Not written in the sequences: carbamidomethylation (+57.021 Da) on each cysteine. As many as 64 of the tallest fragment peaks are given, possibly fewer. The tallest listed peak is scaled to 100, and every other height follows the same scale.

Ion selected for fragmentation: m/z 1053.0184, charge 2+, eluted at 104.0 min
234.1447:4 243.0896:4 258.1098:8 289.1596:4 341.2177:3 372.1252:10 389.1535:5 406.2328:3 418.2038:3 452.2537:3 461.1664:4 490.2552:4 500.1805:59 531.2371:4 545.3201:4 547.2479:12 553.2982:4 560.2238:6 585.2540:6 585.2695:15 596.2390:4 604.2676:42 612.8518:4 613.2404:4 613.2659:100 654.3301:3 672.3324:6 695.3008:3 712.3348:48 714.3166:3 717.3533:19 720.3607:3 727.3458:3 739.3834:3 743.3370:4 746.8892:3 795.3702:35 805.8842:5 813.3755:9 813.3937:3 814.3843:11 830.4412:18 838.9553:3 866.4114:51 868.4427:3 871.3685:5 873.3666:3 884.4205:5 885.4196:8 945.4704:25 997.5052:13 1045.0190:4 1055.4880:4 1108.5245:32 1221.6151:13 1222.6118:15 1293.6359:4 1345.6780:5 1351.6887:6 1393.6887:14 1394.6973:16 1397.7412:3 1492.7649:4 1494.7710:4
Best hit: [-18.0106]-EMEQIVTAIYDLLGEENR (moderate)
Annotated peaks:
258.1098 → int(EQ)
289.1596 → y2
341.2177 → int(QIV)
372.1252 → b3
418.2038 → y3
500.1805 → b4
547.2479 → y4
585.2695 → a5
596.2390 → b5-NH3
604.2676 → y5
613.2659 → b5
695.3008 → b6-NH3
712.3348 → b6
717.3533 → y6
746.8892 → y13^2
795.3702 → b7-H2O
813.3755 → b7
830.4412 → y7
866.4114 → b8-H2O
884.4205 → b8
945.4704 → y8
997.5052 → b9
1108.5245 → y9
1221.6151 → y10
1222.6118 → y10 13C
1393.6887 → y12
1394.6973 → y12 13C
1492.7649 → y13

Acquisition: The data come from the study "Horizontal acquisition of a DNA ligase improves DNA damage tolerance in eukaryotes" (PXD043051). The material is from Adineta vaga. Conditions of this sample: material: whole animal soluble protein extract. Proteolysis: trypsin. The experiment used timsTOF Pro as its mass spectrometer.